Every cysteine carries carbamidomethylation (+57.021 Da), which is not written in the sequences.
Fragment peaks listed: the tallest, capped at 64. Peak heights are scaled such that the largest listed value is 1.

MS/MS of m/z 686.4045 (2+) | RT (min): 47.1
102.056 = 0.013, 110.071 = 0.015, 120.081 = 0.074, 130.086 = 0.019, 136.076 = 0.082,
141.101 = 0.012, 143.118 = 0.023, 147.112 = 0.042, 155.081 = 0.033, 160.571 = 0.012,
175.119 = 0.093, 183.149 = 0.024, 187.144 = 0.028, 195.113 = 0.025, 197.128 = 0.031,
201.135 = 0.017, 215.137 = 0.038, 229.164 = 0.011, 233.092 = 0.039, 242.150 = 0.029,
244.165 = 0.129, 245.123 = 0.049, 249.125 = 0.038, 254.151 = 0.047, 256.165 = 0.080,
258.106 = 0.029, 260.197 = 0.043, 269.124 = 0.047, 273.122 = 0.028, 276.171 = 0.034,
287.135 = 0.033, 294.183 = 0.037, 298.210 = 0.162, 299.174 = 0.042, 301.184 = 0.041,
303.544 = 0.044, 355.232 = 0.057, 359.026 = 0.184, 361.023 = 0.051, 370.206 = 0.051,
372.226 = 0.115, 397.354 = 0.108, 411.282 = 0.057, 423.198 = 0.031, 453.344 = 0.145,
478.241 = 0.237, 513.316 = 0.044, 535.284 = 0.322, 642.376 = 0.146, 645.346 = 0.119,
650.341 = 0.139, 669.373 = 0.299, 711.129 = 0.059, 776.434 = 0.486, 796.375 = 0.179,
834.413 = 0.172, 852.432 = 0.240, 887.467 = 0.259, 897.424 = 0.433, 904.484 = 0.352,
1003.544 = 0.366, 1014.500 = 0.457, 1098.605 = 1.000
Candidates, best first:
1. LLAAVQAAVYGAPK, probability 99%
Modifications: none
Chemical formula: C64H106N16O17
Monoisotopic mass: 1370.7922 Da
Precursor error: +1.6 ppm
Explained intensity: 33%
Source protein: AAA+ ATPase domain-containing protein (CHLRE_03g144967v5, A0A2K3DV76)
Protein positions: 563-576
Taxon: Chlamydomonas reinhardtii
Residues the ladder does not order: L1-A3, A7-V9, G11-A12
Interpreted peaks:
130.086: y1-NH3
136.076: imm(Y)
147.112: y1
242.150: internal AAV
244.165: y2
256.165: internal LAA
298.210: b3
355.232: internal LAAV
370.206: internal AAVQ
372.226: y4
535.284: y5
776.434: y8
887.467: y9-NH3
904.484: y9
1003.544: y10

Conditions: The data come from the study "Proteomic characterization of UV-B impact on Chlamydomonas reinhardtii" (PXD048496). Sample from Chlamydomonas reinhardtii. Recorded for this sample: material: cells, membrane-enriched pellet; treatment: UV-B; time: 16 h; medium: High Salt Medium. The peptides come from proteins digested with trypsin. Data acquired on Q Exactive HF.